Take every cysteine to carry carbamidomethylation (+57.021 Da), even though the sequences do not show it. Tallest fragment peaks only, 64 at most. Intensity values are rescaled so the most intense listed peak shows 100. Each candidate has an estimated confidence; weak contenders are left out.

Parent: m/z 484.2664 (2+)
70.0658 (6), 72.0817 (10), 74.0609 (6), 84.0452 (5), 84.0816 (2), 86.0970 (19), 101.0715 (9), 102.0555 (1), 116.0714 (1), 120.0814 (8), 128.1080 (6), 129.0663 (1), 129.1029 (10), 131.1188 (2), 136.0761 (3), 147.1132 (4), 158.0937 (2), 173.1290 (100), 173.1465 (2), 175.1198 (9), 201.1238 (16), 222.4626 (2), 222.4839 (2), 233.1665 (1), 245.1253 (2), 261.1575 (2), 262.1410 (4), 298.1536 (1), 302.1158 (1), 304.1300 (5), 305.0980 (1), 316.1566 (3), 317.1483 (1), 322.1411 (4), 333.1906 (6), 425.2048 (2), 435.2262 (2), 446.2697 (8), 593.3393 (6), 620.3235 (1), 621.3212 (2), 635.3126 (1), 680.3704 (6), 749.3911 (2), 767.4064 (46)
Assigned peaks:
mz,ion
72.0817,imm(V)
74.0609,a1
86.0970,imm(L/I)
120.0814,imm(F)
158.0937,y1-17
173.1290,a2
175.1198,y1
201.1238,b2
245.1253,y2-17
304.1300,internal SSF-18
316.1566,y3-17
322.1411,internal SSF
333.1906,y3
435.2262,internal SSFI
446.2697,y4
593.3393,y5
680.3704,y6
749.3911,y7-18
767.4064,y7
Assignment: TVSSFIASR
Reliability: very strong, 99%
Modifications: none
Precursor error: +5.0 ppm
Matched intensity: 78%
Protein match: Uncharacterized protein (SMACR_08935, A0A8S8ZPW9)
Position in protein: 121-129
Species: Sordaria macrospora
Precursor neutral mass: 966.518 Da
Residues the ladder does not order: T1-V2, A7-S8

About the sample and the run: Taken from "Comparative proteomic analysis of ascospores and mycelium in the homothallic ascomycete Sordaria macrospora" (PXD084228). Organism(s): Sordaria macrospora. Mycelium (liquid SWG, 4 days) or ascospores (solid SWG, 9-12 days) ground in liquid nitrogen, lysed; 12% SDS-PAGE lanes cut into 6 slices, in-gel digestion, C18 STAGE tips; nanoLC C18 on Q Exactive HF, data-dependent top-10 HCD. Recorded for this sample: genotype: wild type; medium: SWG medium. Cleaved with trypsin. Acquisition details: instrument Q Exactive HF, fragmentation HCD.